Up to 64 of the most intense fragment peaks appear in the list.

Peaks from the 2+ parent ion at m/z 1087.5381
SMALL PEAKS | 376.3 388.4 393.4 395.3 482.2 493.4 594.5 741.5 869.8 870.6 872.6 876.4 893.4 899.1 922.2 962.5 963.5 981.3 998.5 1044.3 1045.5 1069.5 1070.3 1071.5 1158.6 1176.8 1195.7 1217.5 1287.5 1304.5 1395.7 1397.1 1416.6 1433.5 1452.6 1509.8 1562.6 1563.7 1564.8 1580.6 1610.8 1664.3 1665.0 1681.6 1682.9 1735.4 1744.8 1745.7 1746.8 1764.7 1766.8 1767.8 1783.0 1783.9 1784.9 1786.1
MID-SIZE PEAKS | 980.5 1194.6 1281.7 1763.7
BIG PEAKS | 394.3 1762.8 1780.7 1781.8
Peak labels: {"y4": 394.3, "y5 +V": 493.4, "y6 +T": 594.5, "y7 +F": 741.5, "y9 +QE": 998.5, "y11 +PV": 1194.6, "y12 +S": 1281.7, "y15 +GGN": 1509.8, "y16 +T": 1610.8, "y18²⁺ +GE": 899.1, "b9": 893.4, "b15": 1580.6, "b17 +TV": 1780.7, "y4-H2O": 376.3, "b9-NH3": 876.4, "b10-H2O": 962.5, "b12-H2O": 1158.6, "b17-H2O": 1762.8, "y4 iso1": 395.3, "y11 iso1": 1195.7, "b17-H2O iso1": 1763.7, "b17 iso1": 1781.8}
Candidate: ITYGETGGNSPVQEFTVPGSK(+6) [0.99]
Formula: C89[13C]6H146N24O34 | Calculated mass: 2173.0635 Da | Intensity explained: 74% | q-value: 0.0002 | Species: Mus musculus | Residues the ladder does not order: I1-Y3, G4-E5, G7-N9, P11-V12, Q13-E14, P18-K21

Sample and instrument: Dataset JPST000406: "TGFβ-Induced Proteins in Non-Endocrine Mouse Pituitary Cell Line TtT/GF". Sample: Mus musculus. Conditions of this sample: strain: TtT/GF; material: cultured cells; silac mix: vehicle (light) and SB431542 TGFβ receptor I inhibitor (heavy); fraction: fraction 10. The peptides come from proteins digested with trypsin. Note that the instrument was LTQ Orbitrap. Fragments were measured at unit resolution, so match them within 0.5 m/z.